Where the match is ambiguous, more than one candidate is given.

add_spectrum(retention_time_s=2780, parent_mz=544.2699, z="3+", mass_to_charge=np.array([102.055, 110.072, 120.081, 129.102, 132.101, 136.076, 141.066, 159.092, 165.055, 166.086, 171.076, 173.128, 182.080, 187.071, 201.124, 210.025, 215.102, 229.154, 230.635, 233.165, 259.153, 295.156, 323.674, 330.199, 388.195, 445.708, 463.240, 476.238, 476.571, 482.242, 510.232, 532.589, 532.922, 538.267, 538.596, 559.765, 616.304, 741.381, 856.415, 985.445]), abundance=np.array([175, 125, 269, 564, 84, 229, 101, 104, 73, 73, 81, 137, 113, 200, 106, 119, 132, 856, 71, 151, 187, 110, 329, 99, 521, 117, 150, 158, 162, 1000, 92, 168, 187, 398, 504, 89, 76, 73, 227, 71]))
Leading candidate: QDRLVEDEERRW, 99%
Modifications: none | Precursor error: +1.2 ppm | Share of listed intensity explained: 37% | Backbone bonds with an ion: 8 of 11 | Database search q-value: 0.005 | Protein's organism: Homo sapiens | Residues whose order the peaks leave open: Q1-D2, R10-W12
What each peak is: 259.153: y3++ | 323.674: y4++ | 388.195: y5++ | 445.708: y6++ | 510.232: y7++ | 559.765: y8++ | 616.304: y9++ | 463.240: y10+++ | 741.381: b6+ | 856.415: b7+ | 985.445: b8+ | 538.267: p-H2O+++ | 538.596: p-NH3+++ | 102.055: Imm-E | 159.092: Imm-W

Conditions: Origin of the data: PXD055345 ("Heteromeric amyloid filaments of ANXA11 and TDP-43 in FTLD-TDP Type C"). The sample material stems from Homo sapiens. Recorded for this sample: material: prefrontal cortex, sarkosyl-insoluble filament extract; clinical group: FTLD-TDP type C; extract: sarkosyl-insoluble, chymotrypsin digest; fraction: 1. Digestion of the proteins employed chymotrypsin. The mass spectrometer used was Q Exactive Plus, with HCD as the fragmentation method.